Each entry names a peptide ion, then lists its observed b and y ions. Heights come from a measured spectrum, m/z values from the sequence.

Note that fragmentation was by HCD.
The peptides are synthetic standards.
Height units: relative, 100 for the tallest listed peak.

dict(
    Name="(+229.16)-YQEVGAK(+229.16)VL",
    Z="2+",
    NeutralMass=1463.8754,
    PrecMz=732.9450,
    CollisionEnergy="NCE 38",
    mz_values=np.array([231.17, 393.23, 521.29, 588.43, 617.86, 650.33, 659.47, 667.40, 716.49, 749.40, 806.42, 815.56, 877.46, 944.60, 1072.66]),
    intensity_values=np.array([15, 93, 48, 30, 100, 85, 16, 53, 67, 44, 20, 30, 21, 20, 23]),
    label=["y2", "b1", "b2", "y3", "b7(2+)", "b3", "y4", "b8(2+)", "y5", "b4", "b5", "y6", "b6", "y7", "y8"]
)

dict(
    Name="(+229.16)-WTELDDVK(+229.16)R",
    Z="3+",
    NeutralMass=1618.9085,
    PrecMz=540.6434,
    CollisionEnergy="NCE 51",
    mz_values=np.array([175.12, 266.69, 316.23, 373.74, 416.25, 517.30, 532.38, 602.84, 631.45, 646.34, 746.47, 759.42, 861.50, 874.45, 974.58, 989.48, 1204.67]),
    intensity_values=np.array([100, 2, 21, 9, 42, 32, 2, 1, 8, 35, 5, 4, 2, 7, 1, 8, 1]),
    label=["y1", "y2(2+)", "y3(2+)", "y4(2+)", "b1", "b2", "y2", "y8(2+)", "y3", "b3", "y4", "b4", "y5", "b5", "y6", "b6", "y8"]
)

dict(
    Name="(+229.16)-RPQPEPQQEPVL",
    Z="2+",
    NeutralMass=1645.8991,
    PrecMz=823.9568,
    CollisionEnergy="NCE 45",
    mz_values=np.array([132.10, 231.17, 328.22, 386.27, 467.77, 483.32, 531.80, 595.83, 611.38, 660.35, 708.44, 837.48, 934.53, 1036.53, 1062.59, 1190.65, 1319.69]),
    intensity_values=np.array([7, 41, 25, 100, 69, 22, 71, 32, 30, 8, 5, 52, 7, 1, 22, 6, 3]),
    label=["y1", "y2", "y3", "b1", "b6(2+)", "b2", "b7(2+)", "b8(2+)", "b3", "b9(2+)", "b4", "b5", "b6", "y9", "b7", "b8", "b9"]
)

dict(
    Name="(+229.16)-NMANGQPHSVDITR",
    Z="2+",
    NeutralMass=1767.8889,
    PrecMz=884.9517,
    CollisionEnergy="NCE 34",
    mz_values=np.array([175.12, 276.17, 344.21, 389.25, 475.25, 540.27, 546.29, 583.78, 603.35, 660.33, 690.38, 690.83, 717.36, 845.41, 924.49, 1109.57, 1223.61, 1294.65, 1380.65, 1425.69]),
    intensity_values=np.array([40, 13, 53, 88, 34, 12, 23, 17, 10, 24, 20, 34, 28, 100, 87, 19, 25, 25, 29, 21]),
    label=["y1", "y2", "b1", "y3", "b2", "b8(2+)", "b3", "b9(2+)", "y5", "b4", "y6", "b11(2+)", "b5", "b6", "y8", "y10", "y11", "y12", "b11", "y13"]
)

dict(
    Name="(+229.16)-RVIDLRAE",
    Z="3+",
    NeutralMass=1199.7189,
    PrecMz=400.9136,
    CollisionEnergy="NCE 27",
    mz_values=np.array([148.06, 193.64, 219.10, 243.17, 244.65, 299.72, 357.23, 413.77, 488.28, 603.31, 716.39, 815.46]),
    intensity_values=np.array([7, 9, 6, 2, 2, 2, 100, 5, 56, 30, 4, 2]),
    label=["y1", "b1(2+)", "y2", "b2(2+)", "y4(2+)", "b3(2+)", "b4(2+)", "b5(2+)", "y4", "y5", "y6", "y7"]
)

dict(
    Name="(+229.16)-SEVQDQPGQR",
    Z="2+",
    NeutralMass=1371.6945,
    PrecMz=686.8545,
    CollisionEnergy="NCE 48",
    mz_values=np.array([175.12, 303.18, 317.20, 360.20, 446.24, 457.25, 545.31, 585.31, 673.37, 788.40, 916.46, 927.46]),
    intensity_values=np.array([71, 4, 32, 12, 100, 40, 47, 71, 24, 71, 6, 9]),
    label=["y1", "y2", "b1", "y3", "b2", "y4", "b3", "y5", "b4", "b5", "b6", "y8"]
)

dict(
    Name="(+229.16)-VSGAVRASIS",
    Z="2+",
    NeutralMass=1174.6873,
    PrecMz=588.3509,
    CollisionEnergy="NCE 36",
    mz_values=np.array([106.05, 219.13, 329.24, 400.25, 416.27, 435.77, 473.29, 479.29, 533.30, 535.83, 544.33, 632.37, 643.40, 703.41, 760.43, 847.46, 957.57]),
    intensity_values=np.array([4, 14, 68, 68, 20, 11, 8, 68, 5, 87, 76, 5, 45, 5, 28, 100, 4]),
    label=["y1", "y2", "b1", "b6(2+)", "b2", "b7(2+)", "b3", "b8(2+)", "y5", "b9(2+)", "b4", "y6", "b5", "y7", "y8", "y9", "b8"]
)

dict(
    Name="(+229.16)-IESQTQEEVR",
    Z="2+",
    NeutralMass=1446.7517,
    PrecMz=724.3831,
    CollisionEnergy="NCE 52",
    mz_values=np.array([175.12, 274.19, 343.25, 403.23, 472.30, 532.27, 559.33, 687.39, 788.44, 916.49, 976.47]),
    intensity_values=np.array([100, 60, 43, 10, 61, 3, 32, 21, 6, 2, 2]),
    label=["y1", "y2", "b1", "y3", "b2", "y4", "b3", "b4", "b5", "b6", "y8"]
)

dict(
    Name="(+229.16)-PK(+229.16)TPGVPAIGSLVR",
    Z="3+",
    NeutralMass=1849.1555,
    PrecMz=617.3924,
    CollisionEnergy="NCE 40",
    mz_values=np.array([175.12, 274.19, 342.74, 387.27, 393.27, 406.75, 441.79, 470.31, 474.30, 519.84, 531.32, 568.37, 603.88, 644.41, 660.43, 684.48, 688.94, 715.45, 732.45, 762.48, 785.53, 788.99, 812.50, 838.53, 939.60, 968.59, 1038.67, 1065.64, 1166.69, 1206.76, 1463.90, 1523.95]),
    intensity_values=np.array([59, 4, 16, 4, 33, 6, 1, 82, 5, 52, 28, 8, 37, 25, 11, 8, 15, 33, 11, 3, 12, 2, 100, 7, 19, 9, 18, 51, 11, 3, 3, 2]),
    label=["y1", "y2", "b2(2+)", "y3", "b3(2+)", "y8(2+)", "b4(2+)", "b5(2+)", "y4", "b6(2+)", "y5", "b7(2+)", "b8(2+)", "y6", "b9(2+)", "b2", "b10(2+)", "y7", "b11(2+)", "y13(2+)", "b3", "b12(2+)", "y8", "b13(2+)", "b5", "y10", "b6", "y11", "y12", "b8", "b11", "y13"]
)

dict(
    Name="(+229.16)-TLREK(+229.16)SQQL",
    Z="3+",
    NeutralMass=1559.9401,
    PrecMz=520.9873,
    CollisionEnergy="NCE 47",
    mz_values=np.array([132.10, 260.16, 300.71, 331.22, 365.23, 444.30, 543.86, 559.33, 587.37, 600.40, 615.87, 651.40, 729.45, 832.51, 961.55]),
    intensity_values=np.array([42, 9, 23, 100, 8, 70, 3, 17, 28, 6, 8, 5, 41, 5, 7]),
    label=["y1", "y2", "b3(2+)", "b1", "b4(2+)", "b2", "b5(2+)", "y7(2+)", "b6(2+)", "b3", "y8(2+)", "b7(2+)", "b4", "y5", "y6"]
)